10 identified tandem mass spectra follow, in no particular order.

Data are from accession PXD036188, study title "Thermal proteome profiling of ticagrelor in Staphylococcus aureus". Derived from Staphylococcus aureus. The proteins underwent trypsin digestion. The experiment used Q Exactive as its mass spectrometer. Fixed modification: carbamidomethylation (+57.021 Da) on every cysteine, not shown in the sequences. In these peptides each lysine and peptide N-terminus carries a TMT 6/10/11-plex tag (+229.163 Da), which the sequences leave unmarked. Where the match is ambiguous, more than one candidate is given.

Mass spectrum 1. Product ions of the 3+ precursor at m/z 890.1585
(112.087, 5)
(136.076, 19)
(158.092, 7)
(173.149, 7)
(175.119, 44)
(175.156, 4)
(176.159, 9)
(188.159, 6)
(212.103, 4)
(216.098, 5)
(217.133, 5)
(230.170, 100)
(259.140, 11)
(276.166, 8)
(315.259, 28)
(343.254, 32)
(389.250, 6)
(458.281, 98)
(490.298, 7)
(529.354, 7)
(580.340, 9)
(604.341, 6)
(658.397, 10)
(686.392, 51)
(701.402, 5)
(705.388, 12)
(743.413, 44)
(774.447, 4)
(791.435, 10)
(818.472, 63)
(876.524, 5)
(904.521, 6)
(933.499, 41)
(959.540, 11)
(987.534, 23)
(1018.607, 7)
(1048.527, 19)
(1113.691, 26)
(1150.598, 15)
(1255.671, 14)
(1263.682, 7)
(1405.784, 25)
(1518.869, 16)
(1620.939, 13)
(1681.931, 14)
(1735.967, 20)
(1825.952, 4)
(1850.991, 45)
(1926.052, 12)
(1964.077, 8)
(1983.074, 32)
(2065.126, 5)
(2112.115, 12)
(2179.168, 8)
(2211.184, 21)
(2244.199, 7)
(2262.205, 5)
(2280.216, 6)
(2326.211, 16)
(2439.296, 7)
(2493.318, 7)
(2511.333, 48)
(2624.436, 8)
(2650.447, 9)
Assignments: 175.12: y1, 276.17: y2, 389.25: y3, 490.30: y4, 604.34: y5, 705.39: y6, 818.47: y7, 933.50: y8, 1048.53: y9, 1405.78: y10, 1518.87: y11, 1681.93: y12, 1926.05: y14, 1983.07: y15, 2112.12: y16, 2211.18: y17, 2326.21: y18, 343.25: b1, 458.28: b2, 686.39: b4, 743.41: b5, 987.53: b7, 1150.60: b8, 1263.68: b9, 1620.94: b10, 1735.97: b11, 1850.99: b12, 1964.08: b13, 2065.13: b14, 2179.17: b15, 2280.22: b16, 158.09: y1-NH3, 259.14: y2-NH3, 2262.21: b16-H2O, 315.26: a1, 529.35: a3, 658.40: a4, 959.54: a7, 216.10: internal TN, 701.40: internal IKDD, 112.09: imm. R-NH3, 136.08: imm. Y, 230.17: cleaved tag
ID: IDVEGPFYIKDDITNTITR [near certain]

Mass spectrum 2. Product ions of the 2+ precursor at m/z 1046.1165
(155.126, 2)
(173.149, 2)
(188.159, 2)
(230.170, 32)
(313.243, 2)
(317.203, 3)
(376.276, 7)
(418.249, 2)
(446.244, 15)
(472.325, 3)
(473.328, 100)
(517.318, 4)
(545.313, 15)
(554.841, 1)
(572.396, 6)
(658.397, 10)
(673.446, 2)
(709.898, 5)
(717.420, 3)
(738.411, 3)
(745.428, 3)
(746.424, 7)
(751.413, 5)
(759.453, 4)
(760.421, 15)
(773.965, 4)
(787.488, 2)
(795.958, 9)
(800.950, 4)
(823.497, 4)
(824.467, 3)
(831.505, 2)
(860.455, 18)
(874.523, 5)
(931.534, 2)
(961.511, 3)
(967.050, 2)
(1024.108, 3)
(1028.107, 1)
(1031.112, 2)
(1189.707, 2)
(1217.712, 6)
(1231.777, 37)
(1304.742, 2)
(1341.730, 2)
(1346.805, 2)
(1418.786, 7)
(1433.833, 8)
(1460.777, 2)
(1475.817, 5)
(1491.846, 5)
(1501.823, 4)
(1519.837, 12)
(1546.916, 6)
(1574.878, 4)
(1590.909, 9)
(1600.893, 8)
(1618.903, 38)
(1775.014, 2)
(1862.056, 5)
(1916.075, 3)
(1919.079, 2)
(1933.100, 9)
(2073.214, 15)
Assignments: 376.28: y1, 473.33: y2, 572.40: y3, 673.45: y4, 787.49: y5, 874.52: y6, 1231.78: y7, 1346.81: y8, 1433.83: y9, 717.42: y9(2+), 1546.92: y10, 773.97: y10(2+), 823.50: y11(2+), 1775.01: y12, 317.20: b1, 446.24: b2, 545.31: b3, 658.40: b4, 745.43: b5, 860.46: b6, 1217.71: b7, 1304.74: b8, 1418.79: b9, 709.90: b9(2+), 1519.84: b10, 760.42: b10(2+), 1618.90: b11, 1501.82: b10-H2O, 751.41: b10-H2O(2+), 1600.89: b11-H2O, 800.95: b11-H2O(2+), 418.25: a2, 517.32: a3, 1491.85: a10, 1590.91: a11, 230.17: cleaved tag
ID: SEVISDKSNTVPK [near certain]

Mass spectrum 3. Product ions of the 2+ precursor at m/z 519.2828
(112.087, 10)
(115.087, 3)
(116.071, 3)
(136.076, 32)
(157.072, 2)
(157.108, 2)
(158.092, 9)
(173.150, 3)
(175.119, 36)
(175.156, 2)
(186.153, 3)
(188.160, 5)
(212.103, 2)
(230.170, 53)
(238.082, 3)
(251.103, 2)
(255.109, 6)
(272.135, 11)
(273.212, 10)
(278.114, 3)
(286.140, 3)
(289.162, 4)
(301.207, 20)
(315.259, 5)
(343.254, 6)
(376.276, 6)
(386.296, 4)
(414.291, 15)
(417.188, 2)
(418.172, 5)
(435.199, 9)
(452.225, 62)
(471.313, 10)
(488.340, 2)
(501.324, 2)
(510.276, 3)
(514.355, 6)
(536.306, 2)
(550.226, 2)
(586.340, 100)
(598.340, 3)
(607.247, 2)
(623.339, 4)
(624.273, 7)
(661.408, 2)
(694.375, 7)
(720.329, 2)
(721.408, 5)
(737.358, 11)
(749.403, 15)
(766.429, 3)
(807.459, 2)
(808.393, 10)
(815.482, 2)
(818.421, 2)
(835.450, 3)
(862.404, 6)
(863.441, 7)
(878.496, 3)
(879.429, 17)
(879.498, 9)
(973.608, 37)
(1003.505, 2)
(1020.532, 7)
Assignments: 175.12: y1, 289.16: y2, 452.23: y3, 624.27: y5, 737.36: y6, 301.21: b1, 414.29: b2, 471.31: b3, 586.34: b4, 749.40: b5, 863.44: b6, 157.11: y1-H2O, 158.09: y1-NH3, 272.14: y2-NH3, 435.20: y3-NH3, 550.23: y4-NH3, 607.25: y5-NH3, 720.33: y6-NH3, 273.21: a1, 386.30: a2, 721.41: a5, 835.45: a6, 510.28: p-H2O(2+), 278.11: internal YN, 286.14: internal LGD, 112.09: imm. R-NH3, 136.08: imm. Y, 230.17: cleaved tag
ID: ALGDYNR [near certain]

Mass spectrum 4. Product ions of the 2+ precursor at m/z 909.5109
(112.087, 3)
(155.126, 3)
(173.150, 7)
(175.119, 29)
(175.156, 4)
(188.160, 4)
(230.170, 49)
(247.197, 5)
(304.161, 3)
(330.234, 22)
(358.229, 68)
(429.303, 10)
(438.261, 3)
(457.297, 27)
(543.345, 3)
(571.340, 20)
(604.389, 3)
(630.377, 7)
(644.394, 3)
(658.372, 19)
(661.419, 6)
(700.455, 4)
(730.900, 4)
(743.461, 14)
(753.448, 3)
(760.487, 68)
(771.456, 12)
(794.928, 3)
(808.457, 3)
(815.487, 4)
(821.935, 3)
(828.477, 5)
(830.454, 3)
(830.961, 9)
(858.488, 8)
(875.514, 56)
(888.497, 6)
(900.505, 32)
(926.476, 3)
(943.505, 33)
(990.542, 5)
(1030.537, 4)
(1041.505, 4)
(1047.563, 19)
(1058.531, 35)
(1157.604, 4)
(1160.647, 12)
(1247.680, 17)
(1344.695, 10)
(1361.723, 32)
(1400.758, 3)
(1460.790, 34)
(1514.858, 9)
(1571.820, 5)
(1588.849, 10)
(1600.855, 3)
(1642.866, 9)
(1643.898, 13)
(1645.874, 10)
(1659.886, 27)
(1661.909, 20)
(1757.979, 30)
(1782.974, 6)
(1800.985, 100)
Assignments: 175.12: y1, 304.16: y2, 661.42: y3, 760.49: y4, 875.51: y5, 990.54: y6, 1047.56: y7, 1160.65: y8, 1247.68: y9, 1361.72: y10, 1460.79: y11, 730.90: y11(2+), 358.23: b1, 457.30: b2, 571.34: b3, 658.37: b4, 771.46: b5, 828.48: b6, 943.51: b7, 1058.53: b8, 1157.60: b9, 1514.86: b10, 1643.90: b11, 644.39: y3-NH3, 743.46: y4-NH3, 858.49: y5-NH3, 1030.54: y7-NH3, 1344.70: y10-NH3, 753.45: b5-H2O, 926.48: b7-NH3, 1041.51: b8-NH3, 330.23: a1, 429.30: a2, 543.35: a3, 630.38: a4, 900.51: p-H2O(2+), 112.09: imm. R-NH3, 230.17: cleaved tag
ID: QVNSLGDDVKER [near certain]

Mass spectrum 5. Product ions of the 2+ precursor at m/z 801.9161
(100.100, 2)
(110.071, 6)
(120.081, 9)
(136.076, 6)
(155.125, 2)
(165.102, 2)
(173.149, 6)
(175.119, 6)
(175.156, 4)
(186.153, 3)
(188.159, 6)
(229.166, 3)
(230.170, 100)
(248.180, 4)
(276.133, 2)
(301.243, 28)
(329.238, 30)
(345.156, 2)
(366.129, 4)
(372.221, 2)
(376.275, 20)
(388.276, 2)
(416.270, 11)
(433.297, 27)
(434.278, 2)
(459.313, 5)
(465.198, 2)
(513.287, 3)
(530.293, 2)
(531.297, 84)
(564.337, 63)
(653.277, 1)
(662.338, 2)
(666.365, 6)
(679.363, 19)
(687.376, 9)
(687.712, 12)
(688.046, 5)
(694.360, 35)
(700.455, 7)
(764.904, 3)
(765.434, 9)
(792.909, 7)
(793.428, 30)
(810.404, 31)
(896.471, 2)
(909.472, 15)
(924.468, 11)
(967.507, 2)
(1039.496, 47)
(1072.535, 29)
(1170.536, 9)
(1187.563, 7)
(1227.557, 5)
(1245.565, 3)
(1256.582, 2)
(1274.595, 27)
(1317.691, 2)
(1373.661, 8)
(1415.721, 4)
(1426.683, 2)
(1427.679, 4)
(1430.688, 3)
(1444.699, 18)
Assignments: 376.28: y1, 433.30: y2, 564.34: y3, 679.36: y4, 810.40: y5, 909.47: y6, 1072.54: y7, 1187.56: y8, 1274.60: y9, 329.24: b1, 416.27: b2, 531.30: b3, 694.36: b4, 793.43: b5, 924.47: b6, 1039.50: b7, 1170.54: b8, 1227.56: b9, 662.34: y4-NH3, 1256.58: y9-H2O, 513.29: b3-H2O, 301.24: a1, 388.28: a2, 666.37: a4, 765.43: a5, 896.47: a6, 792.91: p-H2O(2+), 366.13: internal SDY, 465.20: internal SDYV, 136.08: imm. Y, 230.17: cleaved tag
ID: VSDYVMDMGK [near certain]

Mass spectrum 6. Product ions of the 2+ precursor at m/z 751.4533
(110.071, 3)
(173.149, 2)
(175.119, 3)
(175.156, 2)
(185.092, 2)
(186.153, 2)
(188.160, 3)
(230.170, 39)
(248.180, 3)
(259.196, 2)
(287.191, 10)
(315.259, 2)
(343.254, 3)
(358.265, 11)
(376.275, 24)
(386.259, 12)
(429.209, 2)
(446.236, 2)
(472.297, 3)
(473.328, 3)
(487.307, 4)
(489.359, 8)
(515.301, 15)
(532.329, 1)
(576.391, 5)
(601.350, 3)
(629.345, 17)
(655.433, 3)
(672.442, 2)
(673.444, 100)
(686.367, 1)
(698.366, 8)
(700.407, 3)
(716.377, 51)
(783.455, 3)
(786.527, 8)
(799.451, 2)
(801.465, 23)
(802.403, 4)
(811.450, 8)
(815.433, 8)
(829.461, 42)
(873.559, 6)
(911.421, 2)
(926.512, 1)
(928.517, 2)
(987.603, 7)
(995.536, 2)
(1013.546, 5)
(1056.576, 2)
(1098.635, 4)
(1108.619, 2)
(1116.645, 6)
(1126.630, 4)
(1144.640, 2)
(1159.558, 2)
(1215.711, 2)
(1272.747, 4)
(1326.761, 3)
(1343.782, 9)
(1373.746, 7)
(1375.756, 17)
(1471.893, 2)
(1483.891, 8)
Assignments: 376.28: y1, 489.36: y2, 576.39: y3, 673.44: y4, 786.53: y5, 873.56: y6, 987.60: y7, 1116.65: y8, 1215.71: y9, 287.19: b1, 386.26: b2, 515.30: b3, 629.35: b4, 716.38: b5, 829.46: b6, 926.51: b7, 1013.55: b8, 1126.63: b9, 655.43: y4-H2O, 1098.64: y8-H2O, 698.37: b5-H2O, 811.45: b6-H2O, 995.54: b8-H2O, 1108.62: b9-H2O, 259.20: a1, 358.27: a2, 487.31: a3, 601.35: a4, 801.47: a6, 185.09: internal PS, 230.17: cleaved tag
ID: GVENSIPSLK [near certain]

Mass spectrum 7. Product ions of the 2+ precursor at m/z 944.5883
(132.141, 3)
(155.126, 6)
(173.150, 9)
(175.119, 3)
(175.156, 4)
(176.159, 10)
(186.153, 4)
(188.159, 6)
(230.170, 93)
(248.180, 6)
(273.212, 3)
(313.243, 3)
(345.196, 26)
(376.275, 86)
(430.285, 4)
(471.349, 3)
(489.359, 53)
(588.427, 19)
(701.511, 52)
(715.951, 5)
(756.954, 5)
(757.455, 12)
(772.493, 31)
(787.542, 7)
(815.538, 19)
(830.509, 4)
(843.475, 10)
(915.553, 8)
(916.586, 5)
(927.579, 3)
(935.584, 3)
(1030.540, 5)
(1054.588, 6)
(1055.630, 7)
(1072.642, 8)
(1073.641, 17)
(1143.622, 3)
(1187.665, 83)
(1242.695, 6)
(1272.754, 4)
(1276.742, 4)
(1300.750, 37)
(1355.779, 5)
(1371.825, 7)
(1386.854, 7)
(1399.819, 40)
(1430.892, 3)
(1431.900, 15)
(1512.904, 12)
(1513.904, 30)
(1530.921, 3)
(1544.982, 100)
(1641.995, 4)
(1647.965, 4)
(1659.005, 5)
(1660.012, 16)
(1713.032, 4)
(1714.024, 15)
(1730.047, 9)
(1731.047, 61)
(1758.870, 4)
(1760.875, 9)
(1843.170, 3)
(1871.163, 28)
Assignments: 376.28: y1, 489.36: y2, 588.43: y3, 701.51: y4, 1073.64: y7, 1430.89: y8, 715.95: y8(2+), 772.49: y9(2+), 345.20: b1, 815.54: b3, 1072.64: b5, 1187.67: b6, 1300.75: b7, 1399.82: b8, 1512.90: b9, 756.95: b9(2+), 471.35: y2-H2O, 430.29: a2, 787.54: a3, 1272.75: a7, 1371.83: a8, 935.58: p-H2O(2+), 230.17: cleaved tag
ID: DLKEQDLVIK [near certain]

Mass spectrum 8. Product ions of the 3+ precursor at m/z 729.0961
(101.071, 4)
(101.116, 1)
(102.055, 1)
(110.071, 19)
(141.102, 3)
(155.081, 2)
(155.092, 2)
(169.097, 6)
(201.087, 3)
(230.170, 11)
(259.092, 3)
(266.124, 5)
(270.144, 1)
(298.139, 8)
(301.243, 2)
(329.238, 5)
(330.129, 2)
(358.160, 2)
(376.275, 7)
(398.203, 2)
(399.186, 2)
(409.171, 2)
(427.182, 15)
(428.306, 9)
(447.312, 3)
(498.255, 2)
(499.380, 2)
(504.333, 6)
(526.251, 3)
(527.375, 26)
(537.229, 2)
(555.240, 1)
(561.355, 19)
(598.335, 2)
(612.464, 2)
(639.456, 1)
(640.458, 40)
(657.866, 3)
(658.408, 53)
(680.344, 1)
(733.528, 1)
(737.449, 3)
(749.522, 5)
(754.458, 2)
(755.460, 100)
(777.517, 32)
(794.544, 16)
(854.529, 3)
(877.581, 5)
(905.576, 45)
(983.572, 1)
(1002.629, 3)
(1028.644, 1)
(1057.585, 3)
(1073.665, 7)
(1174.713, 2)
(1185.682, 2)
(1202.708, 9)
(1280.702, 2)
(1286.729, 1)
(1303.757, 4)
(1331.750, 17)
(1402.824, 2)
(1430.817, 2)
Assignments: 376.28: y1, 447.31: y2, 504.33: y3, 561.36: y4, 658.41: y5, 755.46: y6, 854.53: y7, 983.57: y8, 1280.70: y11, 329.24: b1, 428.31: b2, 527.38: b3, 640.46: b4, 777.52: b5, 905.58: b6, 1002.63: b7, 1073.67: b8, 1202.71: b9, 1331.75: b10, 1430.82: b11, 1185.68: b9-NH3, 657.87: b10-NH3(2+), 301.24: a1, 499.38: a3, 612.46: a4, 749.52: a5, 877.58: a6, 1174.71: a9, 1303.76: a10, 1402.82: a11, 141.10: internal PA-CO, 155.08: internal PG, 169.10: internal PA, 201.09: internal AE, 259.09: internal EE, 266.12: internal HQ, 298.14: internal PAE, 330.13: internal AEE, 358.16: internal EEV, 427.18: internal PAEE, 526.25: internal PAEEV, 101.07: imm. Q, 102.06: imm. E, 110.07: imm. H, 230.17: cleaved tag
ID: VVVIHQPAEEVPPGGAK [near certain]

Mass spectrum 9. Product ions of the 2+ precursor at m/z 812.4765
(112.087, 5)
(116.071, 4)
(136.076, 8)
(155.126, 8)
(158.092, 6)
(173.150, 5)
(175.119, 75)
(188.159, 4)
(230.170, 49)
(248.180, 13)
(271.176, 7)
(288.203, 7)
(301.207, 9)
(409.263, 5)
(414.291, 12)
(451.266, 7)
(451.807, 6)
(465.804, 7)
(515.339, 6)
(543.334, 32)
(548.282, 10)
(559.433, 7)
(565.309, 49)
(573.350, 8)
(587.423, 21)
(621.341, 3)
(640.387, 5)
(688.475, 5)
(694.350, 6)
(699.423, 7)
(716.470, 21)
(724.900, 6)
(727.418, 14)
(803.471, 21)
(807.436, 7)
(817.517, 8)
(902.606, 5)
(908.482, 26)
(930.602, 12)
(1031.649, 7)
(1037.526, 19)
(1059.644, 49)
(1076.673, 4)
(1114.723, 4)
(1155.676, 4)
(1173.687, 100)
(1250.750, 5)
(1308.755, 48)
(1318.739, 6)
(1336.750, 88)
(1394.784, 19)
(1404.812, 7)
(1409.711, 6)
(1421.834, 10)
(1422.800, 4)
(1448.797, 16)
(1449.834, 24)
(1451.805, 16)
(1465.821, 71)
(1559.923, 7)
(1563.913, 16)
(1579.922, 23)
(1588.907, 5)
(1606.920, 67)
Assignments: 175.12: y1, 288.20: y2, 451.27: y3, 565.31: y4, 694.35: y5, 807.44: y6, 908.48: y7, 1037.53: y8, 587.42: b1, 716.47: b2, 817.52: b3, 930.60: b4, 465.80: b4(2+), 1059.64: b5, 1173.69: b6, 1336.75: b7, 1449.83: b8, 158.09: y1-NH3, 271.18: y2-NH3, 548.28: y4-NH3, 1155.68: b6-H2O, 1318.74: b7-H2O, 559.43: a1, 688.48: a2, 902.61: a4, 1031.65: a5, 1308.76: a7, 1421.83: a8, 803.47: p-H2O(2+), 112.09: imm. R-NH3, 136.08: imm. Y, 230.17: cleaved tag
ID: KETLENYIR [near certain]

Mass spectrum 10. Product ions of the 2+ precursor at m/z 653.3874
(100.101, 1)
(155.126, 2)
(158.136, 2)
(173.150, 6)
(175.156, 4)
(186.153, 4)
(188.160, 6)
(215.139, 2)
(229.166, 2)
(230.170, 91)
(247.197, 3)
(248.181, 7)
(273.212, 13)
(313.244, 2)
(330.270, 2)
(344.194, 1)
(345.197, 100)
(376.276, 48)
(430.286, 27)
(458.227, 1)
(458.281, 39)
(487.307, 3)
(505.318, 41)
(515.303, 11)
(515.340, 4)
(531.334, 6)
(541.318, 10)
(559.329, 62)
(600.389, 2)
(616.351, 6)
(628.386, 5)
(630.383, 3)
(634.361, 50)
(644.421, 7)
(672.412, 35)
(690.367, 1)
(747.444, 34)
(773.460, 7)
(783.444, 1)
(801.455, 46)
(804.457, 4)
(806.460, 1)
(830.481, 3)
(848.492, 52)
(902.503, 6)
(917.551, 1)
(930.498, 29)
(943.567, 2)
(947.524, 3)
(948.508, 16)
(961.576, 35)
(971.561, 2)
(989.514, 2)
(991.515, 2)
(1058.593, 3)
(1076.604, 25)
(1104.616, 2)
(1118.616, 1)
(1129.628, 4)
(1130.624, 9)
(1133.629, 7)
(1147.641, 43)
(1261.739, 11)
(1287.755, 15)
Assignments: 376.28: y1, 505.32: y2, 634.36: y3, 747.44: y4, 848.49: y5, 961.58: y6, 345.20: b1, 458.28: b2, 559.33: b3, 672.41: b4, 801.46: b5, 930.50: b6, 487.31: y2-H2O, 616.35: y3-H2O, 830.48: y5-H2O, 943.57: y6-H2O, 541.32: b3-H2O, 783.44: b5-H2O, 430.29: a2, 531.33: a3, 644.42: a4, 773.46: a5, 902.50: a6, 215.14: internal IT, 230.17: cleaved tag
ID: DITIEEK [near certain]